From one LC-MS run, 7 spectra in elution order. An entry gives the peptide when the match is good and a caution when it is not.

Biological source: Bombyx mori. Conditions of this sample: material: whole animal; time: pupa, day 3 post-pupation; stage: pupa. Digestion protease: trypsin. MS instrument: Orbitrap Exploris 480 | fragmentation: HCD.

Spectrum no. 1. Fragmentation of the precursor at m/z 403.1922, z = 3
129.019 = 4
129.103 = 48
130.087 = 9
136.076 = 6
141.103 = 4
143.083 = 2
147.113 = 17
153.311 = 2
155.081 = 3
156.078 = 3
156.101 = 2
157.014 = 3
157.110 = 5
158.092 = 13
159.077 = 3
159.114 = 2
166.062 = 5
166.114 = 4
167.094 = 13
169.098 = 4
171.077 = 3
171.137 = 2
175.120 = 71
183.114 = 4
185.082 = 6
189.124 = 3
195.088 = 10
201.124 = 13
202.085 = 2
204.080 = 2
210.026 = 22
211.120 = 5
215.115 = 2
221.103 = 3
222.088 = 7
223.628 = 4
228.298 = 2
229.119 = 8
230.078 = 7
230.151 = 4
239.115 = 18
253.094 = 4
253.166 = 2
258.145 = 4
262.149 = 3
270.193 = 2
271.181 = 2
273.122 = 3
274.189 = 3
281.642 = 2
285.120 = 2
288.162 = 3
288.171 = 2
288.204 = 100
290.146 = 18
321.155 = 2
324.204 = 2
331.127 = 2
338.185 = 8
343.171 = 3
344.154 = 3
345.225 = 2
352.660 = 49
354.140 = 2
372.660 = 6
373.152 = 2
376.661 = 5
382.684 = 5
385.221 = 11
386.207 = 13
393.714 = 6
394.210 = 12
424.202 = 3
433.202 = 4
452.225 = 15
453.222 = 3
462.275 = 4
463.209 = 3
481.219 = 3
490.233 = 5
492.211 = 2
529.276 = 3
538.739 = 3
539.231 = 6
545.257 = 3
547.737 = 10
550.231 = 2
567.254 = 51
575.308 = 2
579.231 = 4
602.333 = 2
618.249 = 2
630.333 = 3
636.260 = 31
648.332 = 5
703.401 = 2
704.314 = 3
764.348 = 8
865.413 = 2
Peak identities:
175.120 y_1
290.146 y_2
492.211 y_4
579.231 y_5
636.260 y_6
764.348 y_7
382.684 y_7(2+)
865.413 y_8
433.202 y_8(2+)
490.233 y_9(2+)
547.737 y_10(2+)
229.119 b_2
157.110 y_1-H2O
158.092 y_1-NH3
273.122 y_2-NH3
618.249 y_6-H2O
424.202 y_8-H2O(2+)
481.219 y_9-H2O(2+)
538.739 y_10-H2O(2+)
539.231 y_10-NH3(2+)
201.124 a_2
331.127 internal-DNT
Proposed peptide: LDNTKGSSDDR 0.99
Elemental formula: C46H78N16O22
Bond coverage: 9 of 10
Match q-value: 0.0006
Neutral mass: 1206.555 Da
Order not shown by the fragments: S8-D9

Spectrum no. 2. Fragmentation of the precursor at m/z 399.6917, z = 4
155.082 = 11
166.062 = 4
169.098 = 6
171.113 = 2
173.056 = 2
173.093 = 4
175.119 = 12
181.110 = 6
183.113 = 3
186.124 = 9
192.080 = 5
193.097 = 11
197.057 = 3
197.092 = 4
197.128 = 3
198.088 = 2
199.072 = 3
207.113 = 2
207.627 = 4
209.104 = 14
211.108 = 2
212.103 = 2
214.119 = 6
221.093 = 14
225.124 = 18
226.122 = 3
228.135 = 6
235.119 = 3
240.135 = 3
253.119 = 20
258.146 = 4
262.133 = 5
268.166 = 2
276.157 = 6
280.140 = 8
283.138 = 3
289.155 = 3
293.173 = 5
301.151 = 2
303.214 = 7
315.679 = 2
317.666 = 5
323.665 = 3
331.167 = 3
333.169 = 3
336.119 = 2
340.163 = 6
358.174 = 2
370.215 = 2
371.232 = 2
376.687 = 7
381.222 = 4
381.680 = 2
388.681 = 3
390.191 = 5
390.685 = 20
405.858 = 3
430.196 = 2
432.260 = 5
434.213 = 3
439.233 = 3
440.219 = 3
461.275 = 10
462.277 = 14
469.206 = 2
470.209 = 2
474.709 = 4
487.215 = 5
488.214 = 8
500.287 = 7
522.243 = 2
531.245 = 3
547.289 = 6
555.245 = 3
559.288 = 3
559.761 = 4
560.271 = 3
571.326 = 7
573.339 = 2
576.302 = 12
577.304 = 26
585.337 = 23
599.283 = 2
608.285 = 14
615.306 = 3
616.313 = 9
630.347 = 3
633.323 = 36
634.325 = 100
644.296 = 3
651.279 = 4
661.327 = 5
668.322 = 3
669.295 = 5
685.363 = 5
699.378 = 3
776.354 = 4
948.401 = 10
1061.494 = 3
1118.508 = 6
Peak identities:
175.119 y_1
303.214 y_2
432.260 y_3
547.289 y_4
661.327 y_5
331.167 y_5(2+)
776.354 y_6
388.681 y_6(2+)
948.401 y_8
474.709 y_8(2+)
1061.494 y_9
531.245 y_9(2+)
1118.508 y_10
559.761 y_10(2+)
608.285 y_11(2+)
405.858 y_11(3+)
173.093 b_2
207.627 y_3-H2O(2+)
644.296 y_5-NH3
522.243 y_9-H2O(2+)
599.283 y_11-H2O(2+)
155.082 b_2-H2O
226.122 b_3-H2O
Proposed peptide: TAAHPGLGDDNDEKR 0.99
Elemental formula: C64H102N22O26
Bond coverage: 11 of 14
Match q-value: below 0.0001
Protein match: Innexin (inx3, B7U9X6)
Residues: 90-104
Neutral mass: 1594.738 Da
Order not shown by the fragments: T1-A2, A3-H4, G8-D9

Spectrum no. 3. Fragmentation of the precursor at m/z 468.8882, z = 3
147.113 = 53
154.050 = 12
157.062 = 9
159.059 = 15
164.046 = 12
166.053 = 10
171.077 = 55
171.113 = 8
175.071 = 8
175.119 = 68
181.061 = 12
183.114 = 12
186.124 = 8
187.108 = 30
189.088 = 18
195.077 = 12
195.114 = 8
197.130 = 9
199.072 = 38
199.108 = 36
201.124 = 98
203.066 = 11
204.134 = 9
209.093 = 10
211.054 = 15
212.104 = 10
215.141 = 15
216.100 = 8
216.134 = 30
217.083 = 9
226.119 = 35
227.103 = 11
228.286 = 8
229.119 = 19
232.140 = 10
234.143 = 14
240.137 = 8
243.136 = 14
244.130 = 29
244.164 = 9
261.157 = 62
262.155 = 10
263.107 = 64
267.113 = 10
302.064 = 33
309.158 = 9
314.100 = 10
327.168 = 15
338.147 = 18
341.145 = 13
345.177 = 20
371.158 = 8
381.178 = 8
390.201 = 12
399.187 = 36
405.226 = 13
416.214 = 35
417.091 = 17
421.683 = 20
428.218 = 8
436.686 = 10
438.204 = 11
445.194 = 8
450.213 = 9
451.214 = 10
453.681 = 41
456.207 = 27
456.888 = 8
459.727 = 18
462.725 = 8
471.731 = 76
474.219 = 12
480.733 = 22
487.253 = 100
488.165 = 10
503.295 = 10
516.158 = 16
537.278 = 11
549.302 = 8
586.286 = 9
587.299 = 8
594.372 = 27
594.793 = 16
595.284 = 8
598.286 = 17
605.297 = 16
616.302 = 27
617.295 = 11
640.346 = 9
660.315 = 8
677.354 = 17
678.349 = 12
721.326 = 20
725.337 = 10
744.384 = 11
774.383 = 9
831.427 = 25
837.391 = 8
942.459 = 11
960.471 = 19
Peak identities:
147.113 y_1
261.157 y_2
390.201 y_3
487.253 y_4
244.130 y_4(2+)
616.302 y_5
744.384 y_6
831.427 y_7
416.214 y_7(2+)
960.471 y_8
480.733 y_8(2+)
537.278 y_9(2+)
594.793 y_10(2+)
217.083 b_2
445.194 b_4
598.286 y_5-H2O
942.459 y_8-H2O
471.731 y_8-H2O(2+)
586.286 y_10-NH3(2+)
199.072 b_2-H2O
314.100 b_3-H2O
189.088 a_2
327.168 internal-ESK-H2O
341.145 internal-PEN
345.177 internal-ESK
474.219 internal-ESKE
Proposed peptide: ESDIESKEPENK 0.99
Elemental formula: C57H93N15O26
Bond coverage: 10 of 11
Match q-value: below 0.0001
Protein match: Putative inorganic phosphate cotransporter (101746043, A0A8R1WJ17)
Residues: 448-459
Neutral mass: 1403.643 Da
Order not shown by the fragments: E1-S2

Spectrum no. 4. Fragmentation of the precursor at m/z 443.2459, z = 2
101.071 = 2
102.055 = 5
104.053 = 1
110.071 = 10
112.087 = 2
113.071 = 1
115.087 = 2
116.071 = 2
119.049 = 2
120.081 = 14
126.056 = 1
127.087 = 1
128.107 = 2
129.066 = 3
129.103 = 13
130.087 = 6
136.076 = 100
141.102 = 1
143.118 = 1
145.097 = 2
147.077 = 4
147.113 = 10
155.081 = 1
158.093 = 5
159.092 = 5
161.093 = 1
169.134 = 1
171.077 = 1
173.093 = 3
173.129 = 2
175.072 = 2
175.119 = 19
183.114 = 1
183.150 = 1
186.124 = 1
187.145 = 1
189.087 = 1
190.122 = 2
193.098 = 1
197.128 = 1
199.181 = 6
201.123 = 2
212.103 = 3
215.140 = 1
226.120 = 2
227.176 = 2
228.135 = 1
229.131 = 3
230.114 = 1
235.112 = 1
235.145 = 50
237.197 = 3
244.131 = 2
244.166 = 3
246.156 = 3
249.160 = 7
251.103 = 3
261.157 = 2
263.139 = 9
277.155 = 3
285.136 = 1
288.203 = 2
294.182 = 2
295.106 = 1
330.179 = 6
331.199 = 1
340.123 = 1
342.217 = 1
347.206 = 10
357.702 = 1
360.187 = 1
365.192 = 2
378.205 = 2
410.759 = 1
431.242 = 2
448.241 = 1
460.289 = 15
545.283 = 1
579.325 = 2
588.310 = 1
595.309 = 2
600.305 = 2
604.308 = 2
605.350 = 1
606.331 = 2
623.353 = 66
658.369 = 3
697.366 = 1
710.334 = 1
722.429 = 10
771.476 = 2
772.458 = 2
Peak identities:
175.119 y_1
246.156 y_2
347.206 y_3
460.289 y_4
623.353 y_5
263.139 b_2
158.093 y_1-NH3
229.131 y_2-NH3
330.179 y_3-NH3
606.331 y_5-NH3
235.145 a_2
145.097 internal-TA-CO
155.081 internal-TA-H2O
173.093 internal-TA
187.145 internal-IT-CO
197.128 internal-IT-H2O
215.140 internal-IT
249.160 internal-YI-CO
277.155 internal-YI
378.205 internal-YIT
112.087 Imm-R-NH3
136.076 Imm-Y
Proposed peptide: YVYITAR 0.99
Elemental formula: C42H64N10O11
Bond coverage: 5 of 6
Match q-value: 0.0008
Protein match: Uncharacterized protein (101744296, A0A8R2AY27)
Residues: 121-127
Neutral mass: 884.477 Da
Order not shown by the fragments: Y1-V2

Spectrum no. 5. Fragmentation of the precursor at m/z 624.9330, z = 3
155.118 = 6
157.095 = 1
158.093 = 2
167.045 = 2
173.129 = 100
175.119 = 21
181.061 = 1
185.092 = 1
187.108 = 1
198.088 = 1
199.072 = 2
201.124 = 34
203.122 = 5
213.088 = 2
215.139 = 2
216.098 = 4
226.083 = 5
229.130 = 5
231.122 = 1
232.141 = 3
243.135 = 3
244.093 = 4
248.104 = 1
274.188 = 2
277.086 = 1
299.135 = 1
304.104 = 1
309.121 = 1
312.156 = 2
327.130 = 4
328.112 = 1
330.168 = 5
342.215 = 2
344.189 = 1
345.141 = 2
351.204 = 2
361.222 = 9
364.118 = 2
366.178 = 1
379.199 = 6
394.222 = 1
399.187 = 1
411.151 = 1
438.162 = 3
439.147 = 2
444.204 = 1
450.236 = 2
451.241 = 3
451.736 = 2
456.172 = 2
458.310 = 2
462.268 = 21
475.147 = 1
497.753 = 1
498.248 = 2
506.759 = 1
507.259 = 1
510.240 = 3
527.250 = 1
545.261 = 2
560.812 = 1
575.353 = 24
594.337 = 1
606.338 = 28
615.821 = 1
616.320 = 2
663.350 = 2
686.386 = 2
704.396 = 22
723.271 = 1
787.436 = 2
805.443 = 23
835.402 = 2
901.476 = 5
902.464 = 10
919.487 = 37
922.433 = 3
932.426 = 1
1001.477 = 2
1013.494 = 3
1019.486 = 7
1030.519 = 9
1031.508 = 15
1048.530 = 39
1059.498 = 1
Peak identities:
606.338 y_5
663.350 y_6
835.402 y_8
922.433 y_9
1019.486 y_10
510.240 y_10(2+)
723.271 b_6
231.122 y_4-NH3(2+)
1001.477 y_10-H2O
203.122 a_2
Proposed peptide: VMESEM[Oxidation]MPSGDGQTMVK 0.75 or VM[Oxidation]ESEMMPSGDGQTMVK 0.10
Neutral mass: 1871.777 Da

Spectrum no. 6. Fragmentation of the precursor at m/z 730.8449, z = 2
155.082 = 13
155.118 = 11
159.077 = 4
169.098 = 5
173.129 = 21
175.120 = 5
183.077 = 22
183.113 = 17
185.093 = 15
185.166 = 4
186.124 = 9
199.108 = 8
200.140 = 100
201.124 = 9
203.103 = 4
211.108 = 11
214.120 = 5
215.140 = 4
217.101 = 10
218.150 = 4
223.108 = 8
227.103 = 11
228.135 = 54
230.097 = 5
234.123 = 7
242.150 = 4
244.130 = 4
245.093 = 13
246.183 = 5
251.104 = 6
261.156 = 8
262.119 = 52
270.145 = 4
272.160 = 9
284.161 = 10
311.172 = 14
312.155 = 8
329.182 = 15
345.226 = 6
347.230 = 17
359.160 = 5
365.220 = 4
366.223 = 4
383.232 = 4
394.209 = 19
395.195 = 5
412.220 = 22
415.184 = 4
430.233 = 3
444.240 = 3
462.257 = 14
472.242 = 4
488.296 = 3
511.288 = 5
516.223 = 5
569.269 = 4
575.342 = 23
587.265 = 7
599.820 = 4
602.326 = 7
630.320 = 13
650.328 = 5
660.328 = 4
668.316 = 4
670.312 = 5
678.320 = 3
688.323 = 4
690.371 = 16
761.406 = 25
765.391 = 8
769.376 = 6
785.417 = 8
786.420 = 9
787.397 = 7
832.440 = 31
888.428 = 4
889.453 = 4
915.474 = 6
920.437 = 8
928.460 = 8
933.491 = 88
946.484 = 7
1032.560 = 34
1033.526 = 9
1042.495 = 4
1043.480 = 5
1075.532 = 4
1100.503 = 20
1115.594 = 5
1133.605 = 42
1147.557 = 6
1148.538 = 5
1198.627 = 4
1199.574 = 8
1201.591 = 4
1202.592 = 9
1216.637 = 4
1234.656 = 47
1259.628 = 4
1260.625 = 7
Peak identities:
261.156 y_2
602.326 y_5
765.391 y_6
928.460 y_7
1043.480 y_8
1100.503 y_9
1199.574 y_10
262.119 b_2
244.130 y_2-NH3
245.093 b_2-NH3
234.123 a_2
Proposed peptide: FNVGDYYNNLNK 0.90
Elemental formula: C66H93N17O21
Bond coverage: 7 of 11
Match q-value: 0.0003
Protein match: 5-hydroxyisourate hydrolase (A0A8R1WJ59)
Residues: 67-78
Neutral mass: 1459.675 Da
Order not shown by the fragments: F1-N2, N8-L10, N11-K12
Likely also present: NLTTVTAADLDTVK/2 at m/z 731.39, with b_2 228.135, y_2 246.183, b_3 329.182, y_3 347.230, b_4 430.233, y_4 462.257, y_5 575.342, y_6 690.371, y_7 761.406, y_8 832.440, y_9 933.491, y_10 1032.560, y_11 1133.605, y_12 1234.656

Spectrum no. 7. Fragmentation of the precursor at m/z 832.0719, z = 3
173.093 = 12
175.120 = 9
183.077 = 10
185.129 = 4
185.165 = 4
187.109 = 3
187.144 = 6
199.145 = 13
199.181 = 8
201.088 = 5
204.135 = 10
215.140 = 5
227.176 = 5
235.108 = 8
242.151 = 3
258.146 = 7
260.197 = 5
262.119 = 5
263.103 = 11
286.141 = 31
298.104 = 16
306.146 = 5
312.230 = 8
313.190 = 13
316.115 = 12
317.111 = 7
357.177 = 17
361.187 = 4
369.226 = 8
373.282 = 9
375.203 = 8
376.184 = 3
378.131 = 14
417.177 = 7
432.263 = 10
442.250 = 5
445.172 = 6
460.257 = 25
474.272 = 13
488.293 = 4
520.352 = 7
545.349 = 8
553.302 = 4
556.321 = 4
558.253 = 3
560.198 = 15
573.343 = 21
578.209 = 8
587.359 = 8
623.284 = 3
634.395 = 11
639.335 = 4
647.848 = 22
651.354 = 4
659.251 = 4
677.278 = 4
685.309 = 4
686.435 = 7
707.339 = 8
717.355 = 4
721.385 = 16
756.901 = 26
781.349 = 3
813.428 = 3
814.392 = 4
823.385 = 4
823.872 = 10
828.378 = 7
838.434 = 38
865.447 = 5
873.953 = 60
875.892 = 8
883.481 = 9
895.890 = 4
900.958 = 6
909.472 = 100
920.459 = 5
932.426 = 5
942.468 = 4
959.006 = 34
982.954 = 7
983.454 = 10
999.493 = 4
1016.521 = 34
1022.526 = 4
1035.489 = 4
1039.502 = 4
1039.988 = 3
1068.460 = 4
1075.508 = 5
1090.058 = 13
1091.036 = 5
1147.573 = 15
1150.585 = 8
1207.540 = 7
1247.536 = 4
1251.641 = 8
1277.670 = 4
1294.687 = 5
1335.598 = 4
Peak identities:
175.120 y_1
369.226 y_3
883.481 y_7
1294.687 y_11
647.848 y_11(2+)
721.385 y_12(2+)
756.901 y_13(2+)
838.434 y_14(2+)
873.953 y_15(2+)
909.472 y_16(2+)
959.006 y_17(2+)
1016.521 y_18(2+)
1090.058 y_19(2+)
1147.573 y_20(2+)
201.088 b_2
316.115 b_3
578.209 b_5
677.278 b_6
1277.670 y_11-NH3
639.335 y_11-NH3(2+)
900.958 y_16-NH3(2+)
183.077 b_2-H2O
298.104 b_3-H2O
445.172 b_4-H2O
560.198 b_5-H2O
173.093 a_2
235.108 internal-AY
242.151 internal-VAA
263.103 internal-DF
286.141 internal-DVA
306.146 internal-AAY
357.177 internal-DVAA
378.131 internal-DFD
Proposed peptide: EADFDVAAYAFPAKDEQTRPPR 0.99
Elemental formula: C111H164N30O36
Bond coverage: 13 of 21
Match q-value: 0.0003
Protein match: Beta-ureidopropionase (100329149, D2Y5R5)
Residues: 49-70
Neutral mass: 2493.194 Da
Order not shown by the fragments: E1-A2, P12-D15, E16-R19